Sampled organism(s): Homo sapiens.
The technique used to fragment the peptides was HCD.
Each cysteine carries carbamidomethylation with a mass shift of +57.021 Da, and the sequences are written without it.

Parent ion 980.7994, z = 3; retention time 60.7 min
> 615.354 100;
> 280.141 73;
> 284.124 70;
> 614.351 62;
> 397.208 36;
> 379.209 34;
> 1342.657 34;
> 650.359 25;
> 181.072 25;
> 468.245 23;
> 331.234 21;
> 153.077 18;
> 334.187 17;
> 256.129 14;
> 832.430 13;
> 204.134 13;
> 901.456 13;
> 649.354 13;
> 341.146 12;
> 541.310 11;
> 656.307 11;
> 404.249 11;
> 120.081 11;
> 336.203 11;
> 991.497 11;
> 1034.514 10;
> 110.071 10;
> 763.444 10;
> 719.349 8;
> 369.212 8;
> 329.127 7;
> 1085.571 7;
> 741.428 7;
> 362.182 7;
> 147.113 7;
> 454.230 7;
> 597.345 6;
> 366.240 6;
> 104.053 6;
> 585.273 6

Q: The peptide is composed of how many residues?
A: Number of residues: 27.

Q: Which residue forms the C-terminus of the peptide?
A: Residue: lysine (K).

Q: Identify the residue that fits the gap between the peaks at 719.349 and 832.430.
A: They sit 113.081 apart, and that matches leucine or isoleucine (L/I) (residue mass 113.084).

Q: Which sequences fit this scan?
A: (carb)-HVVPDQLMAFGGSSEPCALCSLHSIGK
Confidence: 0.99
Also possible: none close

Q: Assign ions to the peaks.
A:
- 147.11: y1 +K
- 204.13: y2 +G
- 404.25: y4 +SI
- 541.31: y5 +H
- 741.43: y7 +SL
- 901.46: y8 +C
- 1085.57: y10 +AL
- 1342.66: y12 +PC
- 181.07: b1 +(carb)-H
- 280.14: b2 +V
- 379.21: b3 +V
- 719.35: b6 +PDQ
- 832.43: b7 +L
- 1034.51: b9 +MA
- 153.08: a1
- 329.13: int. PCA
- 341.15: int. PDQ
- 454.23: int. PDQL
- 585.27: int. PDQLM
- 656.31: int. PDQLMA
- 104.05: imm M
- 110.07: imm H
- 120.08: imm F

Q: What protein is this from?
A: Macrophage migration inhibitory factor (MIF, P14174), residues 41 to 67.

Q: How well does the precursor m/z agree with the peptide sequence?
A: Theoretical m/z = 980.7982, thus error = +1.2 ppm.

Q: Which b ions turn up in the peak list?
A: b1, b2, b3, b6, b7 and b9.

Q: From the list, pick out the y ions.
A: y1, y2, y4, y5, y7, y8, y10 and y12.